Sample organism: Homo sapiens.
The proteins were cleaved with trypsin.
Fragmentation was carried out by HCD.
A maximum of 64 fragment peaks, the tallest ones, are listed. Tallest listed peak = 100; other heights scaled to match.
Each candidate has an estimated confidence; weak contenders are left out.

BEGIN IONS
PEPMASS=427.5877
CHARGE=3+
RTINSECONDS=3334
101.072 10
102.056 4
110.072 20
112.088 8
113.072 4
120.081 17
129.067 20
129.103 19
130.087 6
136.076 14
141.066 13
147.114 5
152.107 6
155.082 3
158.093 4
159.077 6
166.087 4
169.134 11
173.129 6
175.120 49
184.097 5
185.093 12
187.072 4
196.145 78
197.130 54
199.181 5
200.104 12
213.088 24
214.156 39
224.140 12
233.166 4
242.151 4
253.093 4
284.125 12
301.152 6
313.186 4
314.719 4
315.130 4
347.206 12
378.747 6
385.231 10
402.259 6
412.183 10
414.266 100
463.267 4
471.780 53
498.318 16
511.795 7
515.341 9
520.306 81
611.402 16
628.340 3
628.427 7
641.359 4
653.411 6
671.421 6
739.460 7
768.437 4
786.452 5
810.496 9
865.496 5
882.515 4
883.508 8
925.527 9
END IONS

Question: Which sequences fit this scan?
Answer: {"QLPDAQLLARR": "99%"}

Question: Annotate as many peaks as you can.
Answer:
y7++: 414.266
y9++: 520.306
y8++: 471.780
y1: 175.120
a2: 214.156
internal PD: 213.088
y5-NH3: 611.402
y4-NH3: 498.318
y9+++: 347.206
internal PDA: 284.125
internal PD-CO: 185.093
b2-H2O: 224.140
internal AQ: 200.104
internal PDAQ: 412.183
a1: 101.072
y3-NH3: 385.231
y7-NH3: 810.496
y8-NH3: 925.527
y4: 515.341
immonium R-NH3: 112.088
y9-NH3++: 511.795
y6-NH3: 739.460
y5: 628.427
y3: 402.259
internal DA-CO: 159.077
y6++: 378.747
internal AQL: 313.186
b2: 242.151
y8-NH3++: 463.267
internal DAQ: 315.130
y1-NH3: 158.093
internal DA: 187.072
y5++: 314.719